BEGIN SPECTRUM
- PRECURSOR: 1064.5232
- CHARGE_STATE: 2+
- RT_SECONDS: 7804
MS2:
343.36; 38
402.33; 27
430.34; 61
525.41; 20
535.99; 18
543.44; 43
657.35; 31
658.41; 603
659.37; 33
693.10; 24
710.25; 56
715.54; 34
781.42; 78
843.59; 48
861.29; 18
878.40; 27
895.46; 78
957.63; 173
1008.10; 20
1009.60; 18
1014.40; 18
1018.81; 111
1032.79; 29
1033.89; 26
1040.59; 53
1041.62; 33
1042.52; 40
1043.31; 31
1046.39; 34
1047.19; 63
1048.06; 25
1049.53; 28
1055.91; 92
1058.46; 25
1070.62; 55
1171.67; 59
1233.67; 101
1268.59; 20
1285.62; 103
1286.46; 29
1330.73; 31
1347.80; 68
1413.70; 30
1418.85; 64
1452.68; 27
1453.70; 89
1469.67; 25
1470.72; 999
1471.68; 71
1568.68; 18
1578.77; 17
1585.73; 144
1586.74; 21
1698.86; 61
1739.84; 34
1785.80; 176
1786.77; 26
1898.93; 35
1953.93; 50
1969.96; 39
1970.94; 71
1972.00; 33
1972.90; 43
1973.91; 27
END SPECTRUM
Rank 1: unidentified

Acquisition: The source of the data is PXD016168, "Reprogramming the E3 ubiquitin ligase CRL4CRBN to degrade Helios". Sample from Homo sapiens. Recorded for this sample: run type: fraction series; strain: Jurkat; material: cells; health: T-cell acute lymphoblastic leukemia cell line; time: 4 hours; tmt channels: vehicle (DMSO) x3, ALV1 1 µM, ALV2 1 µM; fraction: 11. Protein cleavage by trypsin. Data were collected with CID fragmentation on Orbitrap Fusion Lumos. Fragments were measured at unit resolution, so match them within 0.5 m/z.